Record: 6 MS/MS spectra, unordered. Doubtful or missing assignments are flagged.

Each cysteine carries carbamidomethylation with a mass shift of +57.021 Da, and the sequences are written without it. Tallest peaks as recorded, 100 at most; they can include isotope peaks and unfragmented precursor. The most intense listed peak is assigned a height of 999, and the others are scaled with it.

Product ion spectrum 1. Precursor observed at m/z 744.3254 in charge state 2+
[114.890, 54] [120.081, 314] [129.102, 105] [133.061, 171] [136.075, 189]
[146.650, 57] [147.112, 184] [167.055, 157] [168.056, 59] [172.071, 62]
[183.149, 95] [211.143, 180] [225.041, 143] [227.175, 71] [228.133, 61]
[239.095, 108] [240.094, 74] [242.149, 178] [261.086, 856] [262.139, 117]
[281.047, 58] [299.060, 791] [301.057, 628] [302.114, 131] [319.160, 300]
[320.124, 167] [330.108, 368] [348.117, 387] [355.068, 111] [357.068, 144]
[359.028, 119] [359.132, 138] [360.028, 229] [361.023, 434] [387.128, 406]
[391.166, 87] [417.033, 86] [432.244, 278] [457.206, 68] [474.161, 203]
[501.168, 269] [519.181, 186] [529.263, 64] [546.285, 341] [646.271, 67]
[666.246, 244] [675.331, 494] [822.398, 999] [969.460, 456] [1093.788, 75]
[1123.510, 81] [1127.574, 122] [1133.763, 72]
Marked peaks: {"147.112": "y1 +K", "262.139": "y2 +D", "319.160": "y3 +G", "432.244": "y4 +L", "546.285": "y5 +N", "675.331": "y6 +E", "822.398": "y7 +F", "969.460": "y8 +F", "261.086": "b2 +YN(-17.03)", "348.117": "b3 +S", "519.181": "b5 +GN", "666.246": "b6 +F", "129.102": "y1-H2O", "529.263": "y5-NH3", "1123.510": "y10-NH3", "330.108": "b3-H2O", "387.128": "b4-H2O", "501.168": "b5-H2O", "320.124": "a3", "172.071": "internal GN", "228.133": "internal NL", "120.081": "immonium F", "136.075": "immonium Y"}
Match: YN(-17.03)SGNFFENLGDK - 70%

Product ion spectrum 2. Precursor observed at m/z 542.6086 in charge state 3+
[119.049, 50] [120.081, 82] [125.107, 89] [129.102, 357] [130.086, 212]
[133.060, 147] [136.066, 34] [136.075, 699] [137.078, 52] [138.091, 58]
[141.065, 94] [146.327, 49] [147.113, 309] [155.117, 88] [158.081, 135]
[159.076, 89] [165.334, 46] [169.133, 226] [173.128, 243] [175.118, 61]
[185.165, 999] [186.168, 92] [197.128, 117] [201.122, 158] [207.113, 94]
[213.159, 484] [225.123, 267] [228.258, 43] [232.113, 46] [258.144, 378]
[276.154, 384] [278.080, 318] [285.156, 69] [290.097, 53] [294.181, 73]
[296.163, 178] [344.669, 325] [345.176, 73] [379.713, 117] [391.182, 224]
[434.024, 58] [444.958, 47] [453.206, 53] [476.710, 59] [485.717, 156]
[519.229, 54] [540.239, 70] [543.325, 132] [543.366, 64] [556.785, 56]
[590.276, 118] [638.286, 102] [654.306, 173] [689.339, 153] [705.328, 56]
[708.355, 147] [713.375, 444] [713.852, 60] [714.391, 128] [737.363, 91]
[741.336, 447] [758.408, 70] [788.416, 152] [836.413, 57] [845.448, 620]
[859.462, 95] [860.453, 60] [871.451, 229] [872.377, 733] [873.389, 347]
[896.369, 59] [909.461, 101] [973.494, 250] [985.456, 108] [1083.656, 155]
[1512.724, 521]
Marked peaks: {"147.113": "y1 +K", "276.154": "y2 +E", "391.182": "y3 +N(+0.98)", "590.276": "y5 +AQ", "689.339": "y6 +V", "345.176": "y6^2", "788.416": "y7 +V", "973.494": "y9 +NA", "1512.724": "y14", "201.122": "b2 +LS", "129.102": "y1-H2O", "130.086": "y1-NH3", "258.144": "y2-H2O", "173.128": "a2", "285.156": "internal NAV", "290.097": "internal SSD", "453.206": "internal SDLH"}
Match: LSSDLHNAVVAQN(+0.98)EK - 99%
Modifications: deamidation on N13
Residues whose order the peaks leave open: S3-H6, N7-A8, A11-Q12

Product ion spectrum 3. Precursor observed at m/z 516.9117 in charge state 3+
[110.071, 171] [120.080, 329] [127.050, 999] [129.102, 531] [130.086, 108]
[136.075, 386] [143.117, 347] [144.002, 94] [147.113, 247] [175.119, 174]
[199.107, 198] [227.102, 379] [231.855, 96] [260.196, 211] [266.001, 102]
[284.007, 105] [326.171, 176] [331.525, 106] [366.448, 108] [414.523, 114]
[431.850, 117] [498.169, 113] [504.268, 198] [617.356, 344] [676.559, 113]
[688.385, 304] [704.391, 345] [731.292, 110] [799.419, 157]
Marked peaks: {"147.113": "y1 +K", "260.196": "y2 +L", "504.268": "y4 +ED", "617.356": "y5 +L", "688.385": "y6 +A", "731.292": "b7", "129.102": "y1-H2O", "130.086": "y1-NH3", "799.419": "y7-H2O", "326.171": "internal PEV"}
Match: GCPEVTSEALEDLK isolated at M+1 - 90%
Modifications: only the fixed ones
Protein match: Cell envelope biogenesis protein OmpA (BKM63_04650, A0A1J7CPQ2)
Residues whose order the peaks leave open: G1-S7, E11-D12

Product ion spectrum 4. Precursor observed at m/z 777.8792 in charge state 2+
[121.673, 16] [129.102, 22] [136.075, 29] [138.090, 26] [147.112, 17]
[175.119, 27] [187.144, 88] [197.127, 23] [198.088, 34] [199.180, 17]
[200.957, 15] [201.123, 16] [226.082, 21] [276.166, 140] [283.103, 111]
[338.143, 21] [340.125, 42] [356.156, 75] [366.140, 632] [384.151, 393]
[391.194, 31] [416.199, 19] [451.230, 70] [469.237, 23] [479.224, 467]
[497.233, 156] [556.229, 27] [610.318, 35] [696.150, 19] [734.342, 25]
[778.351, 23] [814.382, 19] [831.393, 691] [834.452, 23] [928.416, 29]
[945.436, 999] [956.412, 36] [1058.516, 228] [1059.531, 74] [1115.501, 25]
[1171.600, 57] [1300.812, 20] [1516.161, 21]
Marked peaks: {"175.119": "y1 +R", "276.166": "y2 +T", "391.194": "y3 +D", "734.342": "y6 +NTQ", "831.393": "y7 +P", "416.199": "y7^2", "945.436": "y8 +N", "1058.516": "y9 +I", "1171.600": "y10 +L", "226.082": "b3 +AN(-17.03)G", "283.103": "b4 +G", "384.151": "b5 +T", "497.233": "b6 +L", "610.318": "b7 +I", "928.416": "y8-NH3", "366.140": "b5-H2O", "479.224": "b6-H2O", "198.088": "a3", "356.156": "a5", "469.237": "a6"}
Match: AN(-17.03)GGTLINPNTQDTR - 70%

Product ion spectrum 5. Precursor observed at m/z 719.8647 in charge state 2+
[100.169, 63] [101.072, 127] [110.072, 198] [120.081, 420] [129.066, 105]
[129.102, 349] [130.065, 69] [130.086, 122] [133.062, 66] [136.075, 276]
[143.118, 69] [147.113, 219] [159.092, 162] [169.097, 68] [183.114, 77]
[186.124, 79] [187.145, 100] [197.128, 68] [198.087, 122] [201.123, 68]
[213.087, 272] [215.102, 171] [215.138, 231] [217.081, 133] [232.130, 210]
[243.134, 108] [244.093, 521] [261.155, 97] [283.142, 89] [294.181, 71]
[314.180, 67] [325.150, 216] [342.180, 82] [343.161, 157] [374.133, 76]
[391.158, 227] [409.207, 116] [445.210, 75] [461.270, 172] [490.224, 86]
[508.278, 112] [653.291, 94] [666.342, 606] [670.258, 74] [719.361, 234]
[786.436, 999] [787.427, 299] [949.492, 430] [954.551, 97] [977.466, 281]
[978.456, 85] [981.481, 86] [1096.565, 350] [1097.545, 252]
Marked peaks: {"147.113": "y1 +K", "261.155": "y2 +N", "461.270": "y4 +TV", "786.436": "y7 +PDI", "949.492": "y8 +Y", "1096.565": "y9 +F", "215.102": "b2 +VN(+0.98)", "343.161": "b3 +Q", "490.224": "b4 +F", "653.291": "b5 +Y", "978.456": "b8 +PDI", "129.102": "y1-H2O", "130.086": "y1-NH3", "325.150": "b3-H2O", "391.158": "internal N(+0.98)QF", "101.072": "immonium Q", "120.081": "immonium F", "136.075": "immonium Y"}
Match: VN(+0.98)QFYPDITVNK - 98%
Modifications: deamidation on N2
Protein match: Uncharacterized protein (SAMN05444388_110132, A0A1M5STU7)
Residues whose order the peaks leave open: V1-N2, P6-I8, T9-V10

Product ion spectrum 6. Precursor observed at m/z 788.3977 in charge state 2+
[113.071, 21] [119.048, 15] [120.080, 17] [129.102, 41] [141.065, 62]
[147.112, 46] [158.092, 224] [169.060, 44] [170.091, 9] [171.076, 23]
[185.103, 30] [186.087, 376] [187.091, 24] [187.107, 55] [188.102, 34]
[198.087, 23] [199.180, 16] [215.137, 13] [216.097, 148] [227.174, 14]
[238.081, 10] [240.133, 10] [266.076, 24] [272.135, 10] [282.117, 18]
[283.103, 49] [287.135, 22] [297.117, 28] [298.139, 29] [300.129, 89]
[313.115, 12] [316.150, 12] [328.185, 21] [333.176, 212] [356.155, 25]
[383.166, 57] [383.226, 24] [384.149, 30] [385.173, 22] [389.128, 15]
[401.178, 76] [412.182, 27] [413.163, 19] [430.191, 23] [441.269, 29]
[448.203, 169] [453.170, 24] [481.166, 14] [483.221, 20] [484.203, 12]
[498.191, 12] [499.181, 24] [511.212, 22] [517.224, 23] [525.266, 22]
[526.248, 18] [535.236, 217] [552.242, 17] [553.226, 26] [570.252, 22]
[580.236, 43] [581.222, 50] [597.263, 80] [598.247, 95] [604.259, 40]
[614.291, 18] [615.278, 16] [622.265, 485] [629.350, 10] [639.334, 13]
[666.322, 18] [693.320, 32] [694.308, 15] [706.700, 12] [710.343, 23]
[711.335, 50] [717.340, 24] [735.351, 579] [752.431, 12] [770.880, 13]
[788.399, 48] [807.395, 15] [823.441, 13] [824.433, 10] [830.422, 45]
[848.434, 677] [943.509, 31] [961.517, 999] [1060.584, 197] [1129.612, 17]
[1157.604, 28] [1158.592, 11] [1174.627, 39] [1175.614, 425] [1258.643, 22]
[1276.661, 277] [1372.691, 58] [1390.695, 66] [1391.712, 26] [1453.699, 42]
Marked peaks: -
Match: no peptide assigned

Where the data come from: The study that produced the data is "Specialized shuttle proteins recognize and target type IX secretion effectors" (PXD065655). The sample analysed here came from Flavobacterium johnsoniae. Digestion protease: trypsin. Measurements were performed with Q Exactive Plus as the instrument. Charge deconvolution was applied to those fragments whose charge was readable.